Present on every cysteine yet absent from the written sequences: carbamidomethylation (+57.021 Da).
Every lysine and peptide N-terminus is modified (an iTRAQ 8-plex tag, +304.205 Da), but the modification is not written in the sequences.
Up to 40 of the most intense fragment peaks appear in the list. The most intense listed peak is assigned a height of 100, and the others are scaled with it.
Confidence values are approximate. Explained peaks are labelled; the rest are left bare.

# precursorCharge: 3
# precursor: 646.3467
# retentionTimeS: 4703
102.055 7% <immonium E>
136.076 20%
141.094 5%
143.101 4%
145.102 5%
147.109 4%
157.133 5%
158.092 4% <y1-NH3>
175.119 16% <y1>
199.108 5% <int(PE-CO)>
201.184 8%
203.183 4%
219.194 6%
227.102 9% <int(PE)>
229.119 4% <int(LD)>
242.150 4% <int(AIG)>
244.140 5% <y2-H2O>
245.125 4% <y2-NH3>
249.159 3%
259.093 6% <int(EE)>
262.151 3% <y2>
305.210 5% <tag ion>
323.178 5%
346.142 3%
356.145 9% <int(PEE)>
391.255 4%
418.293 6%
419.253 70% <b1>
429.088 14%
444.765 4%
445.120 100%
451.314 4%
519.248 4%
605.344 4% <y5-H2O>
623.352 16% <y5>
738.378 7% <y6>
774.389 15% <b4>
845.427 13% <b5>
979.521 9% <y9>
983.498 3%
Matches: {"NPEEAIGALDFTLSR": 0.99}
Modified residues: only the fixed ones
Elemental formula: C78[13C]7H137N22[15N]O28
Calculated mass: 1936.0209 Da
Cleavages seen: 8 of 14
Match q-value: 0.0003

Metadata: Sample source (organism): Rattus rattus. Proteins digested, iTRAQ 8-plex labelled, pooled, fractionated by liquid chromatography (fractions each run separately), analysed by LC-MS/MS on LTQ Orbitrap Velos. Recorded for this sample: material: INS-1E insulinoma cells; strain: INS-1E. Cleaved with trypsin. Fragmentation by HCD; spectra measured on LTQ Orbitrap Velos.